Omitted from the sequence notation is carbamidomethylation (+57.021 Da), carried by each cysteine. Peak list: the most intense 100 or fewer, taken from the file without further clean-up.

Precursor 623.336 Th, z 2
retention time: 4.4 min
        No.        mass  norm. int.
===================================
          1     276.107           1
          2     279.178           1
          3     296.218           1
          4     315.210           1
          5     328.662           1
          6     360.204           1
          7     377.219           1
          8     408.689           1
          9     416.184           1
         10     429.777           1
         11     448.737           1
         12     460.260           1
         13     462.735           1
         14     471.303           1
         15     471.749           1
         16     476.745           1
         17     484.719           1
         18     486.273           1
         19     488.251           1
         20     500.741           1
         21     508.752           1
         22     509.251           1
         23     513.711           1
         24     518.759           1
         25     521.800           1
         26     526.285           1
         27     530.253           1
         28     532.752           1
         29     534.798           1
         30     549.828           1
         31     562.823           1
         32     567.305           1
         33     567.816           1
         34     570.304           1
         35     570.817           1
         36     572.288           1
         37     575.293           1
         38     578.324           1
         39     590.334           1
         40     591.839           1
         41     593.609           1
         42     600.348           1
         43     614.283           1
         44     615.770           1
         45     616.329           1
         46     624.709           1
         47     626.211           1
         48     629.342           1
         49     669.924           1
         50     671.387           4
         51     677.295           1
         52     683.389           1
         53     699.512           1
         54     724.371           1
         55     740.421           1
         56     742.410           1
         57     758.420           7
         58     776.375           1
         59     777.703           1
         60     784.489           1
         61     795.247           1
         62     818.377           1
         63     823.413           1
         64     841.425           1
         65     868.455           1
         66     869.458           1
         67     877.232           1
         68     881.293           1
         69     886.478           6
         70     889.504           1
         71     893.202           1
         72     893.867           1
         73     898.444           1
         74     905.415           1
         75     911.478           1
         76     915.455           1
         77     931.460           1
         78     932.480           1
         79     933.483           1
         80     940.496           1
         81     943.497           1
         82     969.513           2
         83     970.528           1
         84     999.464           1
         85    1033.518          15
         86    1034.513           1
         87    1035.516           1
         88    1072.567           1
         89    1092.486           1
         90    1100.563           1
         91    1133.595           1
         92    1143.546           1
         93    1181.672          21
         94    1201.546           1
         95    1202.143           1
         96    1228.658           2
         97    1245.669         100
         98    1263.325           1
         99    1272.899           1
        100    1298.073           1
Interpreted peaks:
m/z 471.303: y4
m/z 600.348: y5
m/z 671.387: y6
m/z 758.420: y7
m/z 886.478: y8
m/z 1033.518: y9
m/z 488.251: b4
m/z 575.293: b5
m/z 969.513: y9-CH4SO
m/z 508.752: y9-NH3++
m/z 460.260: a4
m/z 1245.669: parent
m/z 1034.513: y9 M+1
Sequences that fit:
* LVM(ox)QSAERPAK, 0.99
Chemical formula: C52H92N16O17S; Calculated mass: 1244.6547 Da; Share of listed intensity explained: 73%; Cleavages seen: 6 of 10; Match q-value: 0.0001

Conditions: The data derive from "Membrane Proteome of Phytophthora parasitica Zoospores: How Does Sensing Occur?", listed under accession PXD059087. The sample material stems from Phytophthora nicotianae. Proteins were proteolysed with trypsin. Acquired on timsTOF Pro.